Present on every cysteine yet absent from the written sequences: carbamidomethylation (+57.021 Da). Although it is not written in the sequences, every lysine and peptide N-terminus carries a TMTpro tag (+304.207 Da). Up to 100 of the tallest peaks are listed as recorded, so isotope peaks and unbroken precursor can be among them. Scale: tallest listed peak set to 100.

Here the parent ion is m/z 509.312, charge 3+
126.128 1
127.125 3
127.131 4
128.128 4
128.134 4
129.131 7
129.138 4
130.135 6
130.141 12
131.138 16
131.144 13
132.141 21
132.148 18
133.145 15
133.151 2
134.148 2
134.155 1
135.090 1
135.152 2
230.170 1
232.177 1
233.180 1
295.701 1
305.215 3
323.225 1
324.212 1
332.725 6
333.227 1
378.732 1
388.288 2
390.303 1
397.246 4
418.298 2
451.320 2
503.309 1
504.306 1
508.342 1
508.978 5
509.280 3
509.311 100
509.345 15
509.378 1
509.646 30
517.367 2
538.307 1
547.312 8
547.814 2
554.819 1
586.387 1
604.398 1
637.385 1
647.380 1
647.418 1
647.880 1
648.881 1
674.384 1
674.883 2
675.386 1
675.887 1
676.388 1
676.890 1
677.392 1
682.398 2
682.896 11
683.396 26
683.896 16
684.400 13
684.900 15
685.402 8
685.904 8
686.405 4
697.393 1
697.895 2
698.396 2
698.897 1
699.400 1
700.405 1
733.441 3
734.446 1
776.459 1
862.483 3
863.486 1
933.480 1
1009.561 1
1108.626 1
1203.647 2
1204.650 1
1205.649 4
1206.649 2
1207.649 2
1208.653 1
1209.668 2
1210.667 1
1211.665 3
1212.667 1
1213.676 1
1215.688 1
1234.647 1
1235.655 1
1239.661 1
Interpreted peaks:
126.128  reporter
127.125  reporter
127.131  reporter
128.128  reporter
128.134  reporter
129.131  reporter
129.138  reporter
130.135  reporter
130.141  reporter
131.138  reporter
131.144  reporter
132.141  reporter
132.148  reporter
133.145  reporter
133.151  reporter
134.148  reporter
134.155  reporter
135.152  reporter
295.701  y2-NH3^2
305.215  whole tag
324.212  y3-NH3^2
332.725  y3^2
333.227  y3^2 13C
390.303  a1
397.246  y4^2
418.298  b1
451.320  y1
503.309  parent-H2O^3
509.311  parent^3
509.646  parent^3 13C
517.367  b2
538.307  b7^2
554.819  y7^2
586.387  b3-H2O
604.398  b3
647.418  y3-NH3
733.441  b4
734.446  b4 13C
776.459  y4-NH3
862.483  b5
863.486  b5 13C
1009.561  y6
1108.626  y7
Suggested sequence: IVSEEGRK
Assignment confidence: high
Not ruled out: nothing close
Modified residues: only the fixed ones
Molecular formula: C54[13C]14H118N14[15N]4O20
Calculated mass: 1524.9121 Da
Cleavages seen: 6 of 7
From protein: Voltage-gated potassium channel subunit beta-1 (Kcnab1, P63143)
Protein positions: 311-318
Taxon: Mus musculus
Neutral mass: 1524.914 Da
Stretches of unproven order: G6-R7

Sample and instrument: Source organism: Mus musculus. Conditions of this sample: extract: streptavidin-enriched biotinylated proteins; fraction: fraction 5. The proteins underwent trypsin digestion. Fragmentation mode: HCD.